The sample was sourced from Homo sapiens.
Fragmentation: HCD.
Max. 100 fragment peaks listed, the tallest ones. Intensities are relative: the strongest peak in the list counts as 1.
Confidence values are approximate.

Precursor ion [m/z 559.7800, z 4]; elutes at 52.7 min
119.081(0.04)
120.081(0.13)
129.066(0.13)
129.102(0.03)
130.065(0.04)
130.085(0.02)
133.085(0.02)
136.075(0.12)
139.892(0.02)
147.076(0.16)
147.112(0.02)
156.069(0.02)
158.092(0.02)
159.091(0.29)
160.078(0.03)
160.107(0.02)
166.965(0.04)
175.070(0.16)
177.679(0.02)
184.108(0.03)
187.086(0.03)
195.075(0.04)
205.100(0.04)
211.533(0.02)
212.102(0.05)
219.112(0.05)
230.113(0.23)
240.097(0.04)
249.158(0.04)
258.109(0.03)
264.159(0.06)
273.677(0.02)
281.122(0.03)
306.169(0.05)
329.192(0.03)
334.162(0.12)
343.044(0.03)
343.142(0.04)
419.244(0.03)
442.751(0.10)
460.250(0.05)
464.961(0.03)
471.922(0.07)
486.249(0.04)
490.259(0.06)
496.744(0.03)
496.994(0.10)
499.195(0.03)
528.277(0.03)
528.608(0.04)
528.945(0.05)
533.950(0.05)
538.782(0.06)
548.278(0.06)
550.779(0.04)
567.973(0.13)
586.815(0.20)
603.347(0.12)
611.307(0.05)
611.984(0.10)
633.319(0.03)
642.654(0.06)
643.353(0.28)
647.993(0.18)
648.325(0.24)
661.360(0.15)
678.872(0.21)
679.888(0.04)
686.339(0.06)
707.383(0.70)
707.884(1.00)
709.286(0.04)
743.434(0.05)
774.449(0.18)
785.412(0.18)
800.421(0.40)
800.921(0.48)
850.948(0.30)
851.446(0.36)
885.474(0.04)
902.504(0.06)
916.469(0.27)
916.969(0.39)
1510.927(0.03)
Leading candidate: SSTQMTWGALFRHEILSRD via the M+1 peak [probable]
Modifications: none | Chemical formula: C97H151N29O30S | Monoisotopic mass: 2234.0902 Da | Bonds covered: 10 of 18 | Species: Homo sapiens | Precursor neutral mass: 2235.091 Da (M+1 peak)
Labelled peaks: y(4) 490.26; y(5) 603.35; y(9)++ 586.82; y(10)++ 643.35; y(11)++ 678.87; y(12)++ 707.38; y(12)+++ 471.92; y(13)++ 800.42; y(13)+++ 533.95; y(14)++ 850.95; y(15)++ 916.47; y(15)+++ 611.31; b(2) 175.07; y(7)-H2O 851.45; b(3)-H2O 258.11; a(2) 147.08; int. GA 129.07; int. TQ-H2O 212.10; int. TQ 230.11; imm F 120.08; imm W 159.09; y(12)++ M+1 707.88; y(13)++ M+1 800.92; y(15)++ M+1 916.97